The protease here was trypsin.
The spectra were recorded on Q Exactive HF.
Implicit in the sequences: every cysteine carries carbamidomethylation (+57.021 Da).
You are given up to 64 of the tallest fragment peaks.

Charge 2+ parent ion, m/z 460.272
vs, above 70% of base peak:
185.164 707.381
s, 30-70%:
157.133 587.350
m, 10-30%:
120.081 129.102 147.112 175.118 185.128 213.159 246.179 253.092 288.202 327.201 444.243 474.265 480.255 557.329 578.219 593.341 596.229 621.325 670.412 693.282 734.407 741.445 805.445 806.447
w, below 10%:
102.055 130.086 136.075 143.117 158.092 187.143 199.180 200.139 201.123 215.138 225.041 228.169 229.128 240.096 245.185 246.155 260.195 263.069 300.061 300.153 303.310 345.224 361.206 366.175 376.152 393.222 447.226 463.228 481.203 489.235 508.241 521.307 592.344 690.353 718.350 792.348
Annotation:
175.118: y1
246.155: y2
393.222: y3
480.255: y4
593.341: y5
707.381: y6
806.447: y7
213.159: b2
327.201: b3
158.092: y1-NH3
229.128: y2-NH3
463.228: y4-NH3
690.353: y6-NH3
185.164: a2
201.123: LS internal
120.081: Imm-F
Proposed peptide: IVNLSFAR
Est. probability: 99%
Mods: none
Calculated monoisotopic mass: 918.5287 Da
Explained intensity: 42%
Apparently also in the isolation window: DHLDDPVIGELR (3+, m/z 460.24): b2 253.092, y2 288.202, b3 366.175, y4 474.265, b4 481.203, y5 587.350, b5 596.229, b6 693.282, b7 792.348